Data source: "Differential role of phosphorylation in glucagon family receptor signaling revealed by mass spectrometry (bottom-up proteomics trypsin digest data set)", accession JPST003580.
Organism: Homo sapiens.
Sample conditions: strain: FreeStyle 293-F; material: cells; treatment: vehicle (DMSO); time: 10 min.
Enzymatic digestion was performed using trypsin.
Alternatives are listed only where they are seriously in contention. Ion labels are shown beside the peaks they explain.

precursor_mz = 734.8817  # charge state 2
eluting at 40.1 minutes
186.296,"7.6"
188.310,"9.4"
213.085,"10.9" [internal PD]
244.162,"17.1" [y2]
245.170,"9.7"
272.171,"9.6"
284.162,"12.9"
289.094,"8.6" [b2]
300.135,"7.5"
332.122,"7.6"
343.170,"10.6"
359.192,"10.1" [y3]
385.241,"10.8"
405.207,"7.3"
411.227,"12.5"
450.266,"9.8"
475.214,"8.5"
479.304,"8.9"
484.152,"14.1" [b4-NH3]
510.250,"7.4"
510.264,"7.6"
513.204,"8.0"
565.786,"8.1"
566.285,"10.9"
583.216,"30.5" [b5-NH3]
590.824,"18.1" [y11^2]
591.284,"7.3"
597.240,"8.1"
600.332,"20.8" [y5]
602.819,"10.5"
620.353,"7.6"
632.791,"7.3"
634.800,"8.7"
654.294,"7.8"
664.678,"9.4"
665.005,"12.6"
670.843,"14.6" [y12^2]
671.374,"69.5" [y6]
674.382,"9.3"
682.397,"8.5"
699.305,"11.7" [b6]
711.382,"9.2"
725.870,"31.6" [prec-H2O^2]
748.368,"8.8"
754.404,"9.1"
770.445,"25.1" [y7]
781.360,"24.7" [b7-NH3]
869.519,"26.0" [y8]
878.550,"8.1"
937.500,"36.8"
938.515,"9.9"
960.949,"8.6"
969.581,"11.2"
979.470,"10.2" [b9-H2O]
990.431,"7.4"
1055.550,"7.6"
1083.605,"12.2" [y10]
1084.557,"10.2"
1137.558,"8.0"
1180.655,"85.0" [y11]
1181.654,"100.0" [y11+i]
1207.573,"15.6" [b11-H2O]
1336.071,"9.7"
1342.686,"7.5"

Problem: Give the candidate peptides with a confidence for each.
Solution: QC(cam)PDVVVAQIDPK, 0.99

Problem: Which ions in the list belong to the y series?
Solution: y2, y3, y5, y6, y7, y8, y10, y11 and y12.

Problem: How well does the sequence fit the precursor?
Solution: We calculate m/z 734.8769, so the error is +6.6 ppm.

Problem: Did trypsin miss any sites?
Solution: Count: 0.

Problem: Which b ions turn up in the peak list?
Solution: b2 and b6.